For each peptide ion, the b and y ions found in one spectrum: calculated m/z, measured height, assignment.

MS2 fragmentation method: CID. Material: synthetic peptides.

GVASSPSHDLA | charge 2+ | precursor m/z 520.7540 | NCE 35
productMz = 157.097, I = 7, annotation = b2
productMz = 228.134, I = 10, annotation = b3
productMz = 315.166, I = 10, annotation = b4
productMz = 320.158, I = 7, annotation = y6++
productMz = 362.175, I = 10, annotation = b8++
productMz = 363.674, I = 3, annotation = y7++
productMz = 402.198, I = 13, annotation = b5
productMz = 407.190, I = 20, annotation = y8++
productMz = 419.688, I = 13, annotation = b9++
productMz = 442.709, I = 70, annotation = y9++
productMz = 455.225, I = 10, annotation = y4
productMz = 476.230, I = 100, annotation = b10++
productMz = 499.251, I = 43, annotation = b6
productMz = 639.310, I = 50, annotation = y6
productMz = 723.342, I = 10, annotation = b8
productMz = 726.342, I = 43, annotation = y7
productMz = 813.374, I = 23, annotation = y8
productMz = 838.369, I = 3, annotation = b9
productMz = 884.411, I = 20, annotation = y9
productMz = 951.453, I = 10, annotation = b10

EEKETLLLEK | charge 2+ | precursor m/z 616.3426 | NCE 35
productMz = 259.092, I = 4, annotation = b2
productMz = 276.155, I = 19, annotation = y2
productMz = 358.731, I = 2, annotation = y6++
productMz = 387.187, I = 5, annotation = b3
productMz = 389.239, I = 32, annotation = y3
productMz = 478.769, I = 10, annotation = b8++
productMz = 487.300, I = 93, annotation = y8++
productMz = 502.324, I = 26, annotation = y4
productMz = 516.230, I = 9, annotation = b4
productMz = 543.290, I = 49, annotation = b9++
productMz = 551.821, I = 100, annotation = y9++
productMz = 716.455, I = 62, annotation = y6
productMz = 730.362, I = 3, annotation = b6
productMz = 843.446, I = 5, annotation = b7
productMz = 845.498, I = 74, annotation = y7
productMz = 956.530, I = 8, annotation = b8
productMz = 973.593, I = 22, annotation = y8
productMz = 1085.573, I = 19, annotation = b9
productMz = 1102.635, I = 2, annotation = y9

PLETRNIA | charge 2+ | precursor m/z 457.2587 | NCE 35
productMz = 203.139, I = 5, annotation = y2
productMz = 211.144, I = 10, annotation = b2
productMz = 299.171, I = 1, annotation = b5++
productMz = 317.182, I = 2, annotation = y3
productMz = 340.187, I = 5, annotation = b3
productMz = 356.193, I = 14, annotation = b6++
productMz = 408.732, I = 9, annotation = y7++
productMz = 412.735, I = 100, annotation = b7++
productMz = 441.234, I = 4, annotation = b4
productMz = 473.283, I = 2, annotation = y4
productMz = 574.331, I = 8, annotation = y5
productMz = 597.336, I = 3, annotation = b5
productMz = 703.373, I = 32, annotation = y6
productMz = 711.378, I = 5, annotation = b6
productMz = 816.457, I = 5, annotation = y7
productMz = 824.462, I = 1, annotation = b7

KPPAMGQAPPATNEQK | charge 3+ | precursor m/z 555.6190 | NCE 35
productMz = 226.155, I = 4, annotation = b2
productMz = 355.686, I = 3, annotation = b7++
productMz = 391.205, I = 11, annotation = b8++
productMz = 394.245, I = 2, annotation = b4
productMz = 439.731, I = 10, annotation = b9++
productMz = 442.727, I = 100, annotation = y8++
productMz = 478.246, I = 7, annotation = y9++
productMz = 488.258, I = 2, annotation = b10++
productMz = 518.257, I = 2, annotation = y4
productMz = 523.776, I = 4, annotation = b11++
productMz = 525.285, I = 4, annotation = b5
productMz = 574.300, I = 1, annotation = b12++
productMz = 582.307, I = 2, annotation = b6
productMz = 619.305, I = 3, annotation = y5
productMz = 636.306, I = 2, annotation = y12++
productMz = 690.342, I = 2, annotation = y6
productMz = 695.843, I = 1, annotation = b14++
productMz = 710.365, I = 8, annotation = b7
productMz = 720.351, I = 2, annotation = y14++
productMz = 759.872, I = 1, annotation = b15++
productMz = 768.877, I = 2, annotation = y15++
productMz = 781.403, I = 57, annotation = b8
productMz = 787.394, I = 22, annotation = y7
productMz = 884.447, I = 25, annotation = y8
productMz = 955.484, I = 1, annotation = y9

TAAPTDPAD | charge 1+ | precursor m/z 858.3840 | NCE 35
productMz = 302.135, I = 5, annotation = y3
productMz = 341.182, I = 2, annotation = b4
productMz = 417.162, I = 3, annotation = y4
productMz = 442.230, I = 1, annotation = b5
productMz = 557.257, I = 45, annotation = b6
productMz = 615.262, I = 100, annotation = y6
productMz = 654.309, I = 6, annotation = b7
productMz = 686.299, I = 61, annotation = y7
productMz = 725.346, I = 32, annotation = b8

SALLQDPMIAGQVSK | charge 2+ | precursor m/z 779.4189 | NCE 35
productMz = 234.145, I = 3, annotation = y2
productMz = 272.160, I = 15, annotation = b3
productMz = 333.213, I = 6, annotation = y3
productMz = 385.245, I = 22, annotation = b4
productMz = 461.272, I = 2, annotation = y4
productMz = 513.303, I = 14, annotation = b5
productMz = 518.293, I = 26, annotation = y5
productMz = 523.271, I = 1, annotation = y10++
productMz = 587.300, I = 6, annotation = y11++
productMz = 589.330, I = 43, annotation = y6
productMz = 628.330, I = 40, annotation = b6
productMz = 643.842, I = 31, annotation = y12++
productMz = 700.384, I = 33, annotation = y13++
productMz = 702.414, I = 10, annotation = y7
productMz = 725.383, I = 2, annotation = b7
productMz = 735.903, I = 1, annotation = y14++
productMz = 833.455, I = 3, annotation = y8
productMz = 856.423, I = 8, annotation = b8
productMz = 930.508, I = 100, annotation = y9
productMz = 969.507, I = 28, annotation = b9
productMz = 1040.544, I = 20, annotation = b10
productMz = 1045.535, I = 99, annotation = y10
productMz = 1097.566, I = 4, annotation = b11
productMz = 1173.593, I = 62, annotation = y11
productMz = 1225.625, I = 13, annotation = b12
productMz = 1286.677, I = 11, annotation = y12
productMz = 1324.693, I = 17, annotation = b13
productMz = 1411.725, I = 6, annotation = b14

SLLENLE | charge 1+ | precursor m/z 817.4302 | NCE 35
productMz = 314.207, I = 3, annotation = b3
productMz = 375.187, I = 5, annotation = y3
productMz = 443.250, I = 6, annotation = b4
productMz = 504.230, I = 10, annotation = y4
productMz = 557.293, I = 22, annotation = b5
productMz = 617.314, I = 18, annotation = y5
productMz = 670.377, I = 100, annotation = b6

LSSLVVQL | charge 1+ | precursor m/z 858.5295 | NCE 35
productMz = 260.160, I = 4, annotation = y2
productMz = 288.155, I = 2, annotation = b3
productMz = 359.229, I = 8, annotation = y3
productMz = 401.239, I = 2, annotation = b4
productMz = 458.297, I = 7, annotation = y4
productMz = 500.308, I = 42, annotation = b5
productMz = 571.381, I = 14, annotation = y5
productMz = 599.376, I = 61, annotation = b6
productMz = 658.413, I = 7, annotation = y6
productMz = 727.435, I = 100, annotation = b7
productMz = 745.445, I = 8, annotation = y7

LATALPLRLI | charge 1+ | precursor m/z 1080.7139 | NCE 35
productMz = 357.213, I = 6, annotation = b4
productMz = 401.287, I = 5, annotation = y3
productMz = 470.297, I = 6, annotation = b5
productMz = 567.350, I = 3, annotation = b6
productMz = 611.424, I = 19, annotation = y5
productMz = 680.434, I = 1, annotation = b7
productMz = 724.508, I = 13, annotation = y6
productMz = 795.545, I = 10, annotation = y7
productMz = 836.535, I = 77, annotation = b8
productMz = 896.593, I = 5, annotation = y8
productMz = 949.619, I = 60, annotation = b9
productMz = 967.630, I = 100, annotation = y9

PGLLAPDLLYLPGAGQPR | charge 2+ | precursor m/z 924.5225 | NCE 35
productMz = 268.166, I = 3, annotation = b3
productMz = 381.250, I = 6, annotation = b4
productMz = 452.287, I = 24, annotation = b5
productMz = 457.252, I = 3, annotation = y4
productMz = 549.340, I = 1, annotation = b6
productMz = 585.310, I = 2, annotation = y6
productMz = 664.366, I = 7, annotation = b7
productMz = 682.363, I = 69, annotation = y7
productMz = 698.883, I = 3, annotation = y13++
productMz = 734.401, I = 2, annotation = y14++
productMz = 777.451, I = 6, annotation = b8
productMz = 790.943, I = 1, annotation = y15++
productMz = 795.447, I = 25, annotation = y8
productMz = 847.485, I = 1, annotation = y16++
productMz = 875.996, I = 1, annotation = y17++
productMz = 890.535, I = 15, annotation = b9
productMz = 958.510, I = 32, annotation = y9
productMz = 1053.598, I = 14, annotation = b10
productMz = 1071.595, I = 18, annotation = y10
productMz = 1166.682, I = 29, annotation = b11
productMz = 1184.679, I = 12, annotation = y11
productMz = 1299.706, I = 4, annotation = y12
productMz = 1391.793, I = 2, annotation = b14
productMz = 1396.758, I = 100, annotation = y13
productMz = 1467.795, I = 16, annotation = y14
productMz = 1576.873, I = 2, annotation = b16
productMz = 1580.880, I = 2, annotation = y15

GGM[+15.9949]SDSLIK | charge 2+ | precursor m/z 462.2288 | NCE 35
productMz = 147.113, I = 14, annotation = y1
productMz = 260.197, I = 12, annotation = y2
productMz = 262.086, I = 20, annotation = b3
productMz = 331.690, I = 3, annotation = y6++
productMz = 349.118, I = 7, annotation = b4
productMz = 373.281, I = 10, annotation = y3
productMz = 405.207, I = 100, annotation = y7++
productMz = 433.718, I = 12, annotation = y8++
productMz = 551.177, I = 1, annotation = b6
productMz = 575.340, I = 21, annotation = y5
productMz = 662.372, I = 92, annotation = y6
productMz = 664.261, I = 10, annotation = b7
productMz = 777.345, I = 33, annotation = b8
productMz = 809.407, I = 4, annotation = y7

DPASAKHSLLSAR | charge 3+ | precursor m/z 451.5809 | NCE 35
productMz = 213.087, I = 12, annotation = b2
productMz = 284.124, I = 19, annotation = b3
productMz = 333.188, I = 25, annotation = y3
productMz = 354.177, I = 12, annotation = b7++
productMz = 392.227, I = 25, annotation = y7++
productMz = 397.693, I = 19, annotation = b8++
productMz = 442.193, I = 25, annotation = b5
productMz = 446.272, I = 100, annotation = y4
productMz = 491.793, I = 25, annotation = y9++
productMz = 510.777, I = 25, annotation = b10++
productMz = 535.309, I = 56, annotation = y10++
productMz = 559.356, I = 19, annotation = y5
productMz = 570.828, I = 81, annotation = y11++
productMz = 646.388, I = 19, annotation = y6